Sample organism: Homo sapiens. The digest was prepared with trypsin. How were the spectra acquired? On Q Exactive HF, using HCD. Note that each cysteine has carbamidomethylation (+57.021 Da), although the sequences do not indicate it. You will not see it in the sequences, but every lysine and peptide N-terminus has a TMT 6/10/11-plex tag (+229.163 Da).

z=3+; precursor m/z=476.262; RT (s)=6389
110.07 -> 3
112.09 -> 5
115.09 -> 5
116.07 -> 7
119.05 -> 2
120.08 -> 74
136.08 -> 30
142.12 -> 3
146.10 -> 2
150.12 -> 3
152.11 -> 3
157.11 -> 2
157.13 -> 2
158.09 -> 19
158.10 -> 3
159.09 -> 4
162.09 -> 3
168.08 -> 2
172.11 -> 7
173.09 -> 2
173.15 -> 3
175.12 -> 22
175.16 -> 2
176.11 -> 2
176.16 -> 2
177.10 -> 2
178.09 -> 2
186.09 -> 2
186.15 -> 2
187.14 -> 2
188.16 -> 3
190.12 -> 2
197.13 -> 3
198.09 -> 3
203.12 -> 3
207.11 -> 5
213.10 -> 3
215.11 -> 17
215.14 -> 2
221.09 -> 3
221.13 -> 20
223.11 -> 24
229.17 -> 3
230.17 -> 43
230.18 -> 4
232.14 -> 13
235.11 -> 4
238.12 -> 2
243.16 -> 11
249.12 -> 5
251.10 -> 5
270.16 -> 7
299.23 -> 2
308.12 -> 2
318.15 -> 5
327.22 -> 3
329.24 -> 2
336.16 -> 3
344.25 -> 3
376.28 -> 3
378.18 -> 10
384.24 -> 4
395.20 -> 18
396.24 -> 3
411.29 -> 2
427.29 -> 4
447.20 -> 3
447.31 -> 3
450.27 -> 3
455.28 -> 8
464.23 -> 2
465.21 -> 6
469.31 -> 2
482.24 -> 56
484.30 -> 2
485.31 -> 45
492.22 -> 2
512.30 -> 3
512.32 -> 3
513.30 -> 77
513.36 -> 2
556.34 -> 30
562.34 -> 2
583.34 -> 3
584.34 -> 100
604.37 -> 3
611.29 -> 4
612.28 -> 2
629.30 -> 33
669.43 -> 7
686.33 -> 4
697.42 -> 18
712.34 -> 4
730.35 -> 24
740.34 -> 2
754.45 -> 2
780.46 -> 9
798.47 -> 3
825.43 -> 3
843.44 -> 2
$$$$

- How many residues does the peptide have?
  Peptide length = 10 residues.

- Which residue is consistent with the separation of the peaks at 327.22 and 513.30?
  The residue matching the gap of 186.08 is tryptophan (W), residue mass 186.08.

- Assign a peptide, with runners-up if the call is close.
  PWALTFSYGR [0.99]

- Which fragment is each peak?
  584.34  b3
513.30  b2
120.08  immonium F
482.24  y4
485.31  a2
230.17  intact tag
629.30  y5
556.34  a3
136.08  immonium Y
730.35  y6
223.11  internal SY-CO
175.12  y1
221.13  internal TF-CO
158.09  y1-NH3
697.42  b4
395.20  y3
215.11  y2-NH3
232.14  y2
378.18  y3-NH3
780.46  b5-H2O
669.43  a4
465.21  y4-NH3
112.09  immonium R-NH3
249.12  internal TF
318.15  internal TFS-H2O
251.10  internal SY
207.11  internal FS-CO
235.11  internal FS
611.29  y5-H2O
159.09  immonium W
712.34  y6-H2O
221.09  internal YG
327.22  b1
798.47  b5
336.16  internal TFS
197.13  internal LT-H2O
825.43  y7-H2O
464.23  y4-H2O
308.12  internal SYG
215.14  internal LT
843.44  y7
187.14  internal LT-CO
157.11  y1-H2O
612.28  y5-NH3
299.23  a1

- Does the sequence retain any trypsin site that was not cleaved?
  There are none.

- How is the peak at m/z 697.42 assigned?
  m/z 697.42 is labelled b4, which refers to the first 4 residues (PWAL), charge 1+.